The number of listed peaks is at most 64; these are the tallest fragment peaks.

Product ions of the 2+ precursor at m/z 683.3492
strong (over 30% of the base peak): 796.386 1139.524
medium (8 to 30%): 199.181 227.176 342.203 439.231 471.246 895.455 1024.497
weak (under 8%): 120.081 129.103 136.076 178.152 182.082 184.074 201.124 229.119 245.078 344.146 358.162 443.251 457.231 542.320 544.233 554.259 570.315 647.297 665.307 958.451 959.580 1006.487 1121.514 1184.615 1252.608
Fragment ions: 136.076 is immonium Y | 182.082 is y1 | 199.181 is a2 | 201.124 is internal ID-28 | 227.176 is b2 | 229.119 is internal ID | 245.078 is internal DE | 342.203 is b3 | 344.146 is internal DEV | 358.162 is internal IDE | 439.231 is y3 | 443.251 is a4 | 457.231 is internal IDEV | 471.246 is b4 | 542.320 is a5 | 554.259 is y4 | 570.315 is b5 | 796.386 is y6 | 895.455 is y7 | 1006.487 is y8-18 | 1024.497 is y8 | 1121.514 is y9-18 | 1139.524 is y9 | 1184.615 is b10 | 1252.608 is y10
Match: LIDEVIEDTRY
Match probability: 0.99
Calculated monoisotopic mass: 1364.6824 Da | Precursor error: +1.1 ppm | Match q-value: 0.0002 | Taxon: Homo sapiens | Precursor neutral mass: 1364.684 Da

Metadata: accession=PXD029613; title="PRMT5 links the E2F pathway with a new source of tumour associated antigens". The sample is from Homo sapiens. Sample conditions: strain: HCT116; material: colon cancer cells. A protease was not used on the sample before the peptides were measured. These spectra were measured on Orbitrap Fusion Lumos.